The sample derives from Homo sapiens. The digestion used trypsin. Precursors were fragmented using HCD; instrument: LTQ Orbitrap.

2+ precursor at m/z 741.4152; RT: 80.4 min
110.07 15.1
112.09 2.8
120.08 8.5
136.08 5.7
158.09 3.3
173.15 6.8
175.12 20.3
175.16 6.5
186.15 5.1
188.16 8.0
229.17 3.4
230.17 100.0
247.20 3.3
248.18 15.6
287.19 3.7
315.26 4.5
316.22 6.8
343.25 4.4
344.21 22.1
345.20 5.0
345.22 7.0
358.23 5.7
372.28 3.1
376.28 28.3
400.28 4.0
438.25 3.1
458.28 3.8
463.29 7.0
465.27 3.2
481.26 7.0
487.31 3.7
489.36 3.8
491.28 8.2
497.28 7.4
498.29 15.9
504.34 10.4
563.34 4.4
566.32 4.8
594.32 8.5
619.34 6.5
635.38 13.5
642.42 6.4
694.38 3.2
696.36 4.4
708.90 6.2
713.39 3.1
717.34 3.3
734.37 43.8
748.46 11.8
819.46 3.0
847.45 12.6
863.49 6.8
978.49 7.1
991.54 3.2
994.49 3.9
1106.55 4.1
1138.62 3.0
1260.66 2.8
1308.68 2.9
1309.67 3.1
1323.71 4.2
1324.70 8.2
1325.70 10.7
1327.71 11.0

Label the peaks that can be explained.
| m/z | ion |
|---|---|
| 376.28 | y1 |
| 504.34 | y2 |
| 635.38 | y3 |
| 748.46 | y4 |
| 863.49 | y5 |
| 991.54 | y6 |
| 1138.62 | y7 |
| 344.21 | b1 |
| 491.28 | b2 |
| 619.34 | b3 |
| 734.37 | b4 |
| 847.45 | b5 |
| 978.49 | b6 |
| 1106.55 | b7 |
| 487.31 | y2-NH3 |
| 717.34 | b4-NH3 |
| 316.22 | a1 |
| 463.29 | a2 |
| 819.46 | a5 |
| 120.08 | F immonium |
| 230.17 | tag ion |

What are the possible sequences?
(tmt)-NFQDIMQK(tmt)
Probability: 0.99

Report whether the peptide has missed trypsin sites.
The peptide contains none.

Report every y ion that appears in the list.
y1, y2, y3, y4, y5, y6 and y7.